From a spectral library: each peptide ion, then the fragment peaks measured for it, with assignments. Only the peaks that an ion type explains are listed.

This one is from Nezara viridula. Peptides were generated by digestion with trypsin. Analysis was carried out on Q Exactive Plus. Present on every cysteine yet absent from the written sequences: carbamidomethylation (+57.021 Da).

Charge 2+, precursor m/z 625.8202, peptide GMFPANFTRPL
120.081;9999(imm(F)) 141.102;1124(internal PA-CO) 161.074;2071(a2) 169.097;1662(internal PA)
186.087;481(internal AN) 189.069;1927(b2) 229.154;1352(y2) 245.127;316(internal FP)
283.140;637(internal PAN) 336.136;484(b3) 458.255;6308(y8^2) 486.302;1625(y4)
531.791;2278(y9^2) 633.374;553(y5) 687.358;661(internal PANFTR) 747.412;3401(y6)
818.451;3264(y7) 915.504;9789(y8)
Certainty: 99%

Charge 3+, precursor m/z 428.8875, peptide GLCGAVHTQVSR
101.071;568(imm(Q)) 110.072;1643(imm(H)) 133.043;3015(imm(C(cam))) 143.118;9999(a2)
171.113;1970(b2) 175.119;1282(y1) 218.059;902(internal CG) 228.136;173(internal QV)
237.135;319(internal VH) 239.114;177(internal HT) 245.125;205(y2-NH3) 262.150;674(y2)
289.096;3081(internal CGA) 331.145;359(b3) 355.191;1433(y6-H2O^2) 360.172;479(a4)
361.218;704(y3) 364.195;2331(y6^2) 372.185;567(y10^3) 388.163;414(b4)
404.725;541(y7-H2O^2) 413.730;570(y7^2) 440.244;248(y8-H2O^2) 449.247;622(y8^2)
468.755;815(y9-H2O^2) 477.759;2842(y9^2) 489.278;948(y4) 540.257;444(b6-H2O)
548.769;1043(y10-H2O^2) 549.265;1849(y10-NH3^2) 557.774;3757(y10^2) 572.319;182(y5-H2O)
590.325;3276(y5) 709.375;370(y6-H2O) 727.384;3349(y6) 826.452;713(y7)
897.487;241(y8)
Certainty: 99%

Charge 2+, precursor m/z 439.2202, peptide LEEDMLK
84.045;171(imm(E-H2O)) 84.081;428(imm(K-NH3)) 86.097;9999(imm(L/I)) 102.055;432(imm(E))
104.053;166(imm(M)) 129.102;696(y1-H2O) 130.086;478(y1-NH3) 147.113;1048(y1)
215.139;3449(a2) 242.186;109(y2-H2O) 243.134;1442(b2) 245.077;391(internal ED)
247.074;143(internal DM) 260.197;798(y2) 356.108;229(internal EED-H2O) 358.107;188(internal EDM-H2O)
374.119;352(internal EED) 376.117;741(internal EDM) 391.237;643(y3) 489.201;134(internal EDML)
505.161;204(internal EEDM) 506.264;468(y4) 617.295;446(y5-H2O) 635.306;2417(y5)
746.337;460(y6-H2O) 764.348;2097(y6)
Certainty: 99%

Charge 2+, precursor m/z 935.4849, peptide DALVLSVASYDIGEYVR
175.119;1159(y1) 187.071;3542(b2) 300.155;9717(b3) 371.227;1166(a4)
399.224;7427(b4) 437.250;928(y3) 581.326;996(b6-H2O) 623.317;2793(y5)
736.397;3834(y6) 851.415;1422(y7) 1014.483;1158(y8) 1101.530;5120(y9)
1172.554;9999(y10) 1271.632;2890(y11) 1358.663;7397(y12) 1471.736;4405(y13)
Certainty: 99%

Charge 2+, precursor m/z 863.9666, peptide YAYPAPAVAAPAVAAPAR
136.076;4475(imm(Y)) 141.102;790(internal PA-CO) 169.097;2651(internal PA) 175.119;177(y1)
207.113;710(a2) 233.128;270(internal YP-CO) 235.108;2651(b2) 261.123;985(internal YP)
268.165;1734(internal PAV) 311.172;344(internal AAPA) 332.160;2152(internal AYP) 337.187;1271(internal PAPA)
339.202;1218(internal APAV) 343.208;676(y3) 398.173;1272(b3) 403.197;1385(internal AYPA)
410.239;1888(internal PAVAA) 414.246;244(y4) 436.255;1483(internal PAPAV) 467.229;192(a4)
485.283;324(y5) 495.223;336(b4) 507.293;822(internal PAPAVA) 538.266;970(a5)
566.263;933(b5) 581.340;4814(y13^2) 616.856;271(y14^2) 665.386;2287(y15^2)
746.914;1660(y16^2) 747.415;1742(y16^2+i) 752.440;7675(y8) 823.476;2995(y9)
894.515;5126(y10) 993.579;2301(y11) 1064.622;889(y12) 1161.674;9999(y13)
1232.718;1306(y14) 1329.766;3874(y15)
Certainty: 99%

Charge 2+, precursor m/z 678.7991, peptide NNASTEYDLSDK
129.102;769(y1-H2O) 147.112;849(y1) 158.093;435(internal NA-CO) 186.088;248(internal NA)
201.098;951(a2) 211.083;211(b2-H2O) 212.066;3955(b2-NH3) 229.093;9999(b2)
231.097;253(internal TE) 262.139;913(y2) 282.118;456(b3-H2O) 283.103;2279(b3-NH3)
300.130;5039(b3) 349.171;2573(y3) 370.137;630(b4-NH3) 387.163;530(b4)
462.256;2346(y4) 577.283;2032(y5) 670.288;603(prec-NH3^2) 740.346;3532(y6)
851.382;641(y7-H2O) 869.386;2436(y7) 952.429;228(y8-H2O) 970.434;4653(y8)
1039.455;507(y9-H2O) 1057.467;8666(y9) 1110.490;465(y10-H2O) 1128.504;4560(y10)
Certainty: 99%